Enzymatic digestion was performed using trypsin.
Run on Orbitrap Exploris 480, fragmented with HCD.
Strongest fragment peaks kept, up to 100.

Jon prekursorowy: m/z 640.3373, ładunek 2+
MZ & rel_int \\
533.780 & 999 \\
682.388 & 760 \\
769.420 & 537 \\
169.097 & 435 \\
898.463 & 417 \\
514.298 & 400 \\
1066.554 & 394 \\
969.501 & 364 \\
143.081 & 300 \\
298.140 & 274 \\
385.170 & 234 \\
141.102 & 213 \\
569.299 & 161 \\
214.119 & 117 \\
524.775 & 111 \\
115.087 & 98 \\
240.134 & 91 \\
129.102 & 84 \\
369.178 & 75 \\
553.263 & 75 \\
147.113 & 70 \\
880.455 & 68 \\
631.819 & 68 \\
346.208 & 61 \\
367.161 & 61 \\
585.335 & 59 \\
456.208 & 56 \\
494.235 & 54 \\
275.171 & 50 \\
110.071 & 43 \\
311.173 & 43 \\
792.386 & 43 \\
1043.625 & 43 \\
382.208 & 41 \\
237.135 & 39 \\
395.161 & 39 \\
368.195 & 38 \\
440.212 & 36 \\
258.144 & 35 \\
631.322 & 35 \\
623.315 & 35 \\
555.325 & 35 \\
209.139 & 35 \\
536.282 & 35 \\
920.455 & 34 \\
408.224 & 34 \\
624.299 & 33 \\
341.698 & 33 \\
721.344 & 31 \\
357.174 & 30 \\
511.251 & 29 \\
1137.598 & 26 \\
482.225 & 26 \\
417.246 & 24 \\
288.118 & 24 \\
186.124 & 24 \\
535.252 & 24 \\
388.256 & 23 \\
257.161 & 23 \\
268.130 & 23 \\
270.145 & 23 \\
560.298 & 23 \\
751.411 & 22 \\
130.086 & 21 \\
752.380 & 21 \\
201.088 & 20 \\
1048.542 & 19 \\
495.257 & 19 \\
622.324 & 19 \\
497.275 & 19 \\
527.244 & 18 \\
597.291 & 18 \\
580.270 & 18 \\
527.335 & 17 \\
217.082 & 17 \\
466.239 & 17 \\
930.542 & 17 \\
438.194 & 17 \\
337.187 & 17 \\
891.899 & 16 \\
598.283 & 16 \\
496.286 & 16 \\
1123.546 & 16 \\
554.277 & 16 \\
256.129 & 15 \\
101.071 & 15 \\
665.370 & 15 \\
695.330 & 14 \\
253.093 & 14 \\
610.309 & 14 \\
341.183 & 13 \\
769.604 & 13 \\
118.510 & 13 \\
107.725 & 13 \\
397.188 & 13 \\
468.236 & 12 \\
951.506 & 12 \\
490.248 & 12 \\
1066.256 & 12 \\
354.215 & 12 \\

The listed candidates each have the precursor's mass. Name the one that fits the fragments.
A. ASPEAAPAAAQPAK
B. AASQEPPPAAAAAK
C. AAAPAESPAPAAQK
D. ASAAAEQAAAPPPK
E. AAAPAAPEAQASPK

Choice C, AAAPAESPAPAAQK. How many b and y ions does each candidate match? 9 for A, 5 for B, 22 for C, 1 for D and 11 for E.

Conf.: 99%
Matched peaks: [(101.071, "imm. Q"), (115.087, "a2"), (129.102, "y1-H2O"), (130.086, "y1-NH3"), (141.102, "internal AP-CO"), (143.081, "b2"), (147.113, "y1"), (169.097, "internal AP"), (186.124, "a3"), (201.088, "internal AE"), (214.119, "b3"), (217.082, "internal ES"), (240.134, "internal AAP"), (256.129, "internal SPA"), (257.161, "y2-H2O"), (258.144, "y2-NH3"), (275.171, "y2"), (288.118, "internal AES"), (298.140, "internal PAE"), (311.173, "b4"), (337.187, "internal PAPA"), (341.698, "y7++"), (346.208, "y3"), (354.215, "a5"), (368.195, "internal PAAQ"), (369.178, "internal APAE"), (382.208, "b5"), (385.170, "internal PAES"), (408.224, "internal PAPAA"), (417.246, "y4"), (482.225, "internal PAESP"), (497.275, "y5-NH3"), (511.251, "b6"), (514.298, "y5"), (524.775, "y11-H2O++"), (533.780, "y11++"), (536.282, "internal PAPAAQ"), (553.263, "internal PAESPA"), (560.298, "y12-H2O++"), (569.299, "y12++"), (580.270, "b7-H2O"), (585.335, "y6"), (598.283, "b7"), (631.819, "p-NH3++"), (682.388, "y7"), (695.330, "b8"), (751.411, "y8-H2O"), (769.420, "y8"), (880.455, "y9-H2O"), (898.463, "y9"), (969.501, "y10"), (1048.542, "y11-H2O"), (1066.554, "y11"), (1137.598, "y12")]